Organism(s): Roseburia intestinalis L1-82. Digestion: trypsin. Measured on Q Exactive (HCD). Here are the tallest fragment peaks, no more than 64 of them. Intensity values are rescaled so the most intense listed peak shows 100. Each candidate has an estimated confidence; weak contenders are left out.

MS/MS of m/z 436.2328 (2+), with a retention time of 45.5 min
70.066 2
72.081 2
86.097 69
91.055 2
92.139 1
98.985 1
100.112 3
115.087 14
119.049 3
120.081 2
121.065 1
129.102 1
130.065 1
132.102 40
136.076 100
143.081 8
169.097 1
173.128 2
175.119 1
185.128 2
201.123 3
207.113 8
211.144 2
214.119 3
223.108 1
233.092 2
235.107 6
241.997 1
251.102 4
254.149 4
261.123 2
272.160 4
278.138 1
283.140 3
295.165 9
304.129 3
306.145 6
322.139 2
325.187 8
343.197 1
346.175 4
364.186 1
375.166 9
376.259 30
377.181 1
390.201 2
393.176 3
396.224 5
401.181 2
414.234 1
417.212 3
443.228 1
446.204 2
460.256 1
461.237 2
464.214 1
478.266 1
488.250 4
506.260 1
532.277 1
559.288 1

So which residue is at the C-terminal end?
L/I, that is, leucine or isoleucine.

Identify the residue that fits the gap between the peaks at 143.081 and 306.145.
The two peaks differ by 163.064; this matches tyrosine (Y), residue mass 163.063.

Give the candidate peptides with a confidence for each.
AAYSIAYL
ID confidence: 0.99

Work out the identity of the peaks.
136.076 [imm Y], 86.097 [imm L/I], 132.102 [y1], 115.087 [a2], 295.165 [y2], 375.166 [b4-H2O], 143.081 [b2], 207.113 [internal-AY-CO], 235.107 [internal-AY], 306.145 [b3], 346.175 [internal-YSI-H2O], 272.160 [internal-SIA], 488.250 [b5-H2O], 254.149 [internal-SIA-H2O], 251.102 [internal-YS], 201.123 [internal-SI], 393.176 [b4], 304.129 [internal-AYS-H2O], 233.092 [internal-YS-H2O], 322.139 [internal-AYS], 173.128 [internal-SI-CO], 185.128 [internal-IA], 478.266 [a5], 559.288 [b6-H2O], 364.186 [internal-YSI], 223.108 [internal-YS-CO], 506.260 [b5]

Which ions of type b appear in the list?
b2, b3, b4 and b5.

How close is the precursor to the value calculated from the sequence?
Against the calculated m/z of 436.2316, the error is +2.7 ppm.

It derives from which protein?
Aldose 1-epimerase (ROSINTL182_06353, C7G8X7), residues 295 to 302; number of other genes with the same peptide: 1.